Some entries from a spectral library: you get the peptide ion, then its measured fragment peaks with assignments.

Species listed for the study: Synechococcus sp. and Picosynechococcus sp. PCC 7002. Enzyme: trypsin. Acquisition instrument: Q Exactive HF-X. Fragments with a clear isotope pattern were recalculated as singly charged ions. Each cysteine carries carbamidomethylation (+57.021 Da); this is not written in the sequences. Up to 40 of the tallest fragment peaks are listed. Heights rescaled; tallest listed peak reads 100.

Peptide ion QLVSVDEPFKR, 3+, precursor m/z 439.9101
200.139 50
211.052 32
214.155 24 a2
224.139 35 b2-H2O
260.197 18
274.169 12 y4^2
329.685 17 y5-H2O^2
391.160 13
410.243 15 b4-H2O
445.736 11 y7^2
450.282 25 y3
547.331 100 y4
624.336 39 b6-H2O
650.350 19
676.376 38 y5
766.356 12
791.403 72 y6
977.510 17 y8
Confidence: 0.99

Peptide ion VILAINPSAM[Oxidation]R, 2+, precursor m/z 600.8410
213.160 100 b2
225.122 19
237.123 11
244.165 14
250.120 10
298.212 23 internal ILA
313.114 10
326.243 37 b3
354.166 32
365.852 8
371.202 10
397.280 34 b4
414.116 9
425.240 10
453.246 10
513.279 35 y5-CH4SO
554.252 9
577.276 37 y5
627.320 47 y6-CH4SO
691.315 22 y6
740.401 32 y7-CH4SO
804.404 21 y7
811.438 31 y8-CH4SO
875.433 32 y8
924.527 50 y9-CH4SO
925.516 12
988.516 42 y9
1025.064 10
Confidence: 0.99

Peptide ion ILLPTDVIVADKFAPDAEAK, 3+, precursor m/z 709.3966
200.183 7
211.145 4 internal LP
218.150 17 y2
227.175 100 b2
242.149 4
314.134 25 internal PTD
328.186 4 internal DVI
329.184 5 y3-H2O
385.208 15
413.203 31 internal PTDV
418.229 10 y4
434.684 4
498.292 9
526.286 29 internal PTDVI
596.313 7 y17^3
600.299 4
608.318 4
625.354 10 internal PTDVIV
630.306 33 y6
671.807 7
683.418 7
696.393 4
701.346 13 y7
702.337 4
811.411 5
846.465 5 b16-NH3^2
848.414 22 y8
961.510 6
976.503 15 y9
1060.572 7
1091.525 11 y10
1157.614 9
1162.562 28 y11
1261.629 34 y12
1270.691 3
1374.714 21 y13
1588.811 10 y15
1689.862 10 y16
1786.912 55 y17
1899.988 15 y18
Confidence: 0.99

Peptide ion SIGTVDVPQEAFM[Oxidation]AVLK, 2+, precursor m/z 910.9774
201.123 20 b2
215.102 5 internal VD
226.116 8 internal PQ
240.133 8 b3-H2O
255.168 4
258.143 7 b3
260.194 4 y2
316.150 4 internal TVD
327.167 3
341.182 14 b4-H2O
355.161 12 internal PQE
359.192 7 b4
373.171 11 internal GTVD
391.036 4
422.243 7
440.248 6 b5-H2O
442.194 4
454.227 7 y8-NH3^2
537.263 6
540.296 3
555.276 11 b6-H2O
573.281 8 b6
626.348 4
636.339 4
654.341 5 b7-H2O
723.286 4
724.394 4 y6
780.528 4
791.333 5
826.391 5
839.453 5
890.400 6
924.480 4 y8
1003.502 5
1085.589 58 y10-CH4SO
1149.590 100 y10
1248.659 4 y11
1299.685 6 y12-CH4SO
1363.672 16 y12
1462.756 4 y13
Confidence: 0.99

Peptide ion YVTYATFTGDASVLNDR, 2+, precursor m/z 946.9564
235.108 5 internal YA
235.118 6
235.144 53 a2
237.123 18 internal TY-CO
263.138 33 b2
265.117 22 internal TY
336.155 16 internal TYA
346.174 31 b3-H2O
364.185 33 b3
386.851 6
404.189 9 y3
417.216 8
419.191 8
471.228 7
517.271 20 y4
553.253 10
566.264 6
582.258 7
598.298 6
616.337 12 y5
703.367 16 y6
774.405 49 y7
810.358 6
889.429 15 y8
1025.660 7
1047.502 93 y10
1194.570 59 y11
1195.557 16
1295.616 100 y12
1348.620 8
1366.649 65 y13
1529.703 21 y14
1630.737 17
Confidence: 0.99